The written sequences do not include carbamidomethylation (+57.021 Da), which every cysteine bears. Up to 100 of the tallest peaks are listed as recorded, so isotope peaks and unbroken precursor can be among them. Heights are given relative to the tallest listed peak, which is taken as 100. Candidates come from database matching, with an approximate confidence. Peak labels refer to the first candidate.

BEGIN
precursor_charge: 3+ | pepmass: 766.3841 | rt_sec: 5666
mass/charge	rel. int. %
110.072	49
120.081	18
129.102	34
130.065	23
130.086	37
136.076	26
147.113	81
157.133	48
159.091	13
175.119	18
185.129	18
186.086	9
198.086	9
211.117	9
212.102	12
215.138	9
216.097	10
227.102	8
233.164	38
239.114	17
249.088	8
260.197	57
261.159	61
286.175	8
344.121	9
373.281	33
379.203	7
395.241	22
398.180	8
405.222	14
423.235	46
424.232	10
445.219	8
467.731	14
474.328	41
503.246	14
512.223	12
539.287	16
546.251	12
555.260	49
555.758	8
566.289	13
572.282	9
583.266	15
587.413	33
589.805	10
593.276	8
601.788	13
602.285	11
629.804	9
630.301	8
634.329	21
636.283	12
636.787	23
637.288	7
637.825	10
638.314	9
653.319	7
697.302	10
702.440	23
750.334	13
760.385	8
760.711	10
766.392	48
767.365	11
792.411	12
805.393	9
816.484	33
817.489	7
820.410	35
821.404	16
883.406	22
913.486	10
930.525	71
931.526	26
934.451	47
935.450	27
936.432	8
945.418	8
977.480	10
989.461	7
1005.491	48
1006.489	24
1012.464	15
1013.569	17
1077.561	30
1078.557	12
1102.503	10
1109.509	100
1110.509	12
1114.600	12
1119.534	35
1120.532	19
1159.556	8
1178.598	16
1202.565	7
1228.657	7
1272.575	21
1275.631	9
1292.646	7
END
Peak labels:
y1 +K: 147.113
y2 +L: 260.197
y3 +L: 373.281
y4 +T: 474.328
y5 +L: 587.413
y6 +D: 702.440
y7 +N: 816.484
y8 +N: 930.525
y9 +M(+15.99): 1077.561
y9²⁺: 539.287
y10 +T: 1178.598
y10²⁺: 589.805
y11 +N: 1292.646
b2 +AI: 185.129
b3 +T: 286.175
b4 +H: 423.235
b6 +PN: 634.329
b7 +W: 820.410
b8 +N: 934.451
b8²⁺: 467.731
b9 +A: 1005.491
b9²⁺: 503.246
b10 +N: 1119.534
y1-H2O: 129.102
y1-NH3: 130.086
y9-CH4SO: 1013.569
y11-CH4SO: 1228.657
y11-NH3: 1275.631
y11-H2O²⁺: 637.825
y11-NH3²⁺: 638.314
b4-H2O: 405.222
b10-NH3: 1102.503
b11-H2O: 1202.565
b11-H2O²⁺: 601.788
a2: 157.133
a4: 395.241
a7: 792.411
prec-H2O³⁺: 760.385
NA internal: 186.086
NT-H2O internal: 198.086
TH-CO internal: 211.117
PN internal: 212.102
IT internal: 215.138
NT internal: 216.097
TH internal: 239.114
TM(+15.99) internal: 249.088
NND internal: 344.121
PNW internal: 398.180
PNWN internal: 512.223
PNWNA internal: 583.266
PNWNAN internal: 697.302
Imm-H: 110.072
Imm-W: 159.091
b11-H2O²⁺ isotope: 602.285
y7 isotope: 817.489
y8 isotope: 931.526
b8 isotope: 935.450
b9 isotope: 1006.489
y9 isotope: 1078.557
b10 isotope: 1120.532
Peptide call: AITHPNWNANTM(+15.99)NNDLTLLK, probability 99%
PTMs: oxidation on M12
Formula: C99H157N29O32S
Calculated mass: 2296.1270 Da
Error: +1.5 ppm
Explained intensity: 65%

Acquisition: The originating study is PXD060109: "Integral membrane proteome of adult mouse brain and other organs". The material is from Mus musculus. The sample: genotype: wild type; material: spleen; extract: integral membrane fraction (carbonate-extracted); time: adult. Protease used: trypsin.